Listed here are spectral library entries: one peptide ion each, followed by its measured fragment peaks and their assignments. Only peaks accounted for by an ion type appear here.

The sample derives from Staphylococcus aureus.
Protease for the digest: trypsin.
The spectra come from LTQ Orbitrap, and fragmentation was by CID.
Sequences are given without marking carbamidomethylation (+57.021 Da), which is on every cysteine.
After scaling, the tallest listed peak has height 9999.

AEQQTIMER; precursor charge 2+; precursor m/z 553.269
175.120 : 458 y1; 304.162 : 1827 y2; 329.145 : 615 b3; 435.203 : 6948 y3; 444.225 : 3049 y7-H2O 2+; 453.230 : 7280 y7 2+;
457.207 : 927 b4; 540.245 : 691 b5-H2O; 544.264 : 9999 p-H2O 2+; 548.287 : 2575 y4; 631.322 : 624 y5-H2O; 649.335 : 3440 y5;
653.326 : 1197 b6-H2O; 671.337 : 2312 b6; 777.393 : 4043 y6; 802.376 : 1242 b7; 905.453 : 2394 y7; 931.422 : 583 b8
Confidence: 99%